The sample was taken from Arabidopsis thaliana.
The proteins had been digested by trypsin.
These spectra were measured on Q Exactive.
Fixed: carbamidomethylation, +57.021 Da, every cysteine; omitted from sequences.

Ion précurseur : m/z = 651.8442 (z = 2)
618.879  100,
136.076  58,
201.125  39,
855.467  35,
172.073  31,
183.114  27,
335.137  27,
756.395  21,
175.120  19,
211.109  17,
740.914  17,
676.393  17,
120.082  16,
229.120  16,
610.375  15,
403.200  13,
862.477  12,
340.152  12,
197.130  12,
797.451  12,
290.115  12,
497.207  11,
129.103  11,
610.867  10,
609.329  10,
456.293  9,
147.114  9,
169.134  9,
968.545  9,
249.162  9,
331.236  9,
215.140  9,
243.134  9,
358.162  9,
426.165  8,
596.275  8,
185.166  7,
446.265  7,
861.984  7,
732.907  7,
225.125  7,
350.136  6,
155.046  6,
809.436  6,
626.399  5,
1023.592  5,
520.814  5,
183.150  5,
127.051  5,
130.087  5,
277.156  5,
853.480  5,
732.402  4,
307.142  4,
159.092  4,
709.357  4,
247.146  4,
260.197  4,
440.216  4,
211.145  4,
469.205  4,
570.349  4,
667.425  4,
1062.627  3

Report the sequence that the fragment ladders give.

The precursor ion (m/z 651.8442, charge 2+) has a neutral mass of 1301.674 Da.

y series, C-terminal residue first, counted from water plus a proton (19.018):
y1 147.114: +128.096 = K
y2 260.197: +113.083 = L/I
y3 331.236: +71.039 = A
y4 446.265: +115.029 = D
y5 609.329: +163.064 = Y
y6 756.395: +147.066 = F
y7 855.467: +99.072 = V
y8 968.545: +113.078 = L/I
MH+ minus the last y ion: 334.14 = an unresolved gap

b fragments, read from the N-terminus, starting with one proton (1.007):
b2 172.073: +171.066 = a gap (could be G + N, in either order)
b3 335.137: +163.064 = Y

From these steps alone: [171.066 Da]YLVFYDALK. L = Leu or Ile.

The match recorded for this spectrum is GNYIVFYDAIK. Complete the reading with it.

171.066 = GN (calculated 171.064)
Its calculated mass is 1301.666 Da, and the precursor gives 1301.674.

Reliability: confident
Ions assigned:
immonium Y 136.076
y7 855.467
b2 172.073
b3 335.137
y6 756.395
immonium F 120.082
internal FYDA 497.207
y1-H2O 129.103
y5 609.329
y1 147.114
y8 968.545
y3 331.236
y4 446.265
internal YDA 350.136
b2-NH3 155.046
y1-NH3 130.087
a3 307.142
y2 260.197